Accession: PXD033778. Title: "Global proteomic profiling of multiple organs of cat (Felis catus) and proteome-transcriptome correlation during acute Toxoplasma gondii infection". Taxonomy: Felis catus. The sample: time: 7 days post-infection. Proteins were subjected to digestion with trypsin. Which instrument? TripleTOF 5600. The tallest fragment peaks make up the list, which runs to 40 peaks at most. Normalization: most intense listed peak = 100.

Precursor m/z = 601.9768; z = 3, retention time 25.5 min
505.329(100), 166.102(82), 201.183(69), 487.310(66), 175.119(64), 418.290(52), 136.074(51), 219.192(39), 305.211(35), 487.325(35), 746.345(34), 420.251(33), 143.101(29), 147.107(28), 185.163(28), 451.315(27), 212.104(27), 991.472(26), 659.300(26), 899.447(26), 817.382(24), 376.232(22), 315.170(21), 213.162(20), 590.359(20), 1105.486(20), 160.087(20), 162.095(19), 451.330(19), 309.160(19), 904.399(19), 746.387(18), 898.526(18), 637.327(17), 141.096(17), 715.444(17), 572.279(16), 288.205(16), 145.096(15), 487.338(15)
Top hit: (+304.21)-LSPPNSSASSFSYR
Est. probability: 99%
Molecular formula: C72[13C]7H122N21[15N]O26
Calculated mass: 1802.9106 Da
Error: -1.1 ppm
Matched intensity: 36%
Bonds covered: 8 of 13
From protein: LEM domain-containing protein (EMD, A0ABI7VTM4)
Protein positions: 48-61
Species: Felis catus
Measured neutral mass: 1802.909 Da
Explained peaks: 175.12 -> y1+ +R; 572.28 -> y4+ +FSY; 746.35 -> y6+ +SS; 817.38 -> y7+ +A; 904.40 -> y8+ +S; 1105.49 -> y10+ +NS; 418.29 -> b1+ +(+304.21)-L; 505.33 -> b2+ +S; 487.33 -> b2-H2O+; 136.07 -> immonium Y; 305.21 -> cleaved tag